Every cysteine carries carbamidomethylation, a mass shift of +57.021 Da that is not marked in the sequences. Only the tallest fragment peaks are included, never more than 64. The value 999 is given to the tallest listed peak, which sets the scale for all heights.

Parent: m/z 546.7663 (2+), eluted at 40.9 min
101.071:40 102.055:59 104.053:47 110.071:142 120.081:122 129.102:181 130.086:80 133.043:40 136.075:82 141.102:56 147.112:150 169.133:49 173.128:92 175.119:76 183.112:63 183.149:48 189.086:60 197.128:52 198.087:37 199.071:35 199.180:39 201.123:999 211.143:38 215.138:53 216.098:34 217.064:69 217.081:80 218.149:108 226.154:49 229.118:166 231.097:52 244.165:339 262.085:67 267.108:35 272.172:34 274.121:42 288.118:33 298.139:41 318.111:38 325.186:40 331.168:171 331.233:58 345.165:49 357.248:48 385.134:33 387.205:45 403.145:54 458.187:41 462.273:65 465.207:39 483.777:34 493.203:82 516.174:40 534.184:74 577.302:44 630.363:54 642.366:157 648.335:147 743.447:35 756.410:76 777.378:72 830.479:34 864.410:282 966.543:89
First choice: DLSEADMIAK
Confidence: 99%
Modified residues: none; Calculated mass: 1091.5169 Da; Mass error: +1.1 ppm; Explained intensity: 46%; Bonds covered: 8 of 9; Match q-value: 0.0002; Measured neutral mass: 1091.518 Da
Assignments:
* 201.123 = a2
* 864.410 = y8
* 129.102 = y1-H2O
* 229.118 = b2
* 147.112 = y1
* 648.335 = y6
* 218.149 = y2
* 130.086 = y1-NH3
* 777.378 = y7
* 462.273 = y4
* 102.055 = imm(E)
* 331.233 = y3
* 403.145 = internal SEAD
* 104.053 = imm(M)
* 577.302 = y5
* 298.139 = b3-H2O
* 318.111 = internal ADM
* 288.118 = internal SEA

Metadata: Species sampled: Actinia fragacea. Conditions of this sample: material: nematocysts; extract: SDT buffer protein extract, trypsin digest. Protease used: trypsin. MS instrument: Q Exactive HF.